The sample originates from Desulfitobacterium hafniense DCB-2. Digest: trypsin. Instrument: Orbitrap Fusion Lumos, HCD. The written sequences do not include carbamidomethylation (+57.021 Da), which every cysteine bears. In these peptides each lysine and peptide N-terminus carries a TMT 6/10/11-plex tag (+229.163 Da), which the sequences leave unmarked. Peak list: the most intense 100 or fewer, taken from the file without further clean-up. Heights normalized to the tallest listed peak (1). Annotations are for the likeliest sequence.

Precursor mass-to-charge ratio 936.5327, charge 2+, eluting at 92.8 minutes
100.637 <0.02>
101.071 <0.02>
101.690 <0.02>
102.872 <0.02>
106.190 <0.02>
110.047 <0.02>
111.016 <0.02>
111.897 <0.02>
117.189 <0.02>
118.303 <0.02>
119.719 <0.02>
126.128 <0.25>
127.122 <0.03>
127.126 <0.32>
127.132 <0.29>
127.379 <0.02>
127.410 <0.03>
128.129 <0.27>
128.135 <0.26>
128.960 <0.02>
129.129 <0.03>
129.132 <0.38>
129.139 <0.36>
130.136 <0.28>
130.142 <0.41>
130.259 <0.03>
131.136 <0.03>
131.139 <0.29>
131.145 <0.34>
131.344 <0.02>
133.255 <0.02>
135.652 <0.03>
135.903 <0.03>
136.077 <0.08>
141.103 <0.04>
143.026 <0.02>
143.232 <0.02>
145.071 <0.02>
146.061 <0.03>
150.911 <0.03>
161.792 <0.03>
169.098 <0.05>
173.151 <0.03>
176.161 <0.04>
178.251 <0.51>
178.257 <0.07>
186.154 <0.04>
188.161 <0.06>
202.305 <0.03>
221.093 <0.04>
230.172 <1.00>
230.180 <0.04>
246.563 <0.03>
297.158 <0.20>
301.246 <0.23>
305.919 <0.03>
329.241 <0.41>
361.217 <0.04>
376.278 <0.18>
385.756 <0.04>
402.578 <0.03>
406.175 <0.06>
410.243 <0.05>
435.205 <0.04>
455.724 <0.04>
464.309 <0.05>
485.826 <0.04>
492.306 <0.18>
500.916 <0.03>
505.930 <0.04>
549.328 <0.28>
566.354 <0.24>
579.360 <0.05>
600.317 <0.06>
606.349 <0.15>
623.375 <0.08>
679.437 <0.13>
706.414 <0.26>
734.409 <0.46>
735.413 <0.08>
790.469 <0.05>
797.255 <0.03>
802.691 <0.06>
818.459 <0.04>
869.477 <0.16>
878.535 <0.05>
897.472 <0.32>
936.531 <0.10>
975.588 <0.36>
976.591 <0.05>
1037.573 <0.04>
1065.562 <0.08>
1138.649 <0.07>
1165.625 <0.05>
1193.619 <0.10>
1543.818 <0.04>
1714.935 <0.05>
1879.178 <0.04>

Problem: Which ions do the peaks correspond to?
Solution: 101.071 imm. Q | 126.128 reporter | 127.122 reporter | 127.126 reporter | 127.132 reporter | 128.129 reporter | 128.135 reporter | 129.129 reporter | 129.132 reporter | 129.139 reporter | 130.136 reporter | 130.142 reporter | 131.136 reporter | 131.139 reporter | 131.145 reporter | 136.077 imm. Y | 141.103 int PA-CO | 169.098 int PA | 221.093 int YG | 230.172 whole tag | 297.158 int PAQ | 301.246 a1 | 329.241 b1 | 376.278 y1 | 406.175 int YGGQ | 410.243 int PAQI | 464.309 a2 | 492.306 b2 | 549.328 b3 | 566.354 y2 | 600.317 int PAQIW[Trp->Kynurenin] | 606.349 b4 | 679.437 y3 | 706.414 a5 | 734.409 b5 | 735.413 b5 M+1 | 790.469 y4-NH3 | 869.477 a6 | 878.535 y5 | 897.472 b6 | 936.531 p++ | 975.588 y6 | 976.591 y6 M+1 | 1037.573 a8 | 1065.562 b8 | 1138.649 y7 | 1165.625 a9 | 1193.619 b9 | 1543.818 y11

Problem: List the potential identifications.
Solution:
1. VYGGQYPAQIW[Trp->Kynurenin]K (confidence 90%)

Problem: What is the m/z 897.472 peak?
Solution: m/z 897.472 is assigned as b6, that is, the first 6 residues (VYGGQY), charge 1+.

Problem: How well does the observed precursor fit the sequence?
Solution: With a calculated m/z of 936.5246, the error comes to +8.6 ppm.

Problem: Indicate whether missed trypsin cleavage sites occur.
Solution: There are none.

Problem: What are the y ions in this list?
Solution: y1, y2, y3, y5, y6, y7 and y11.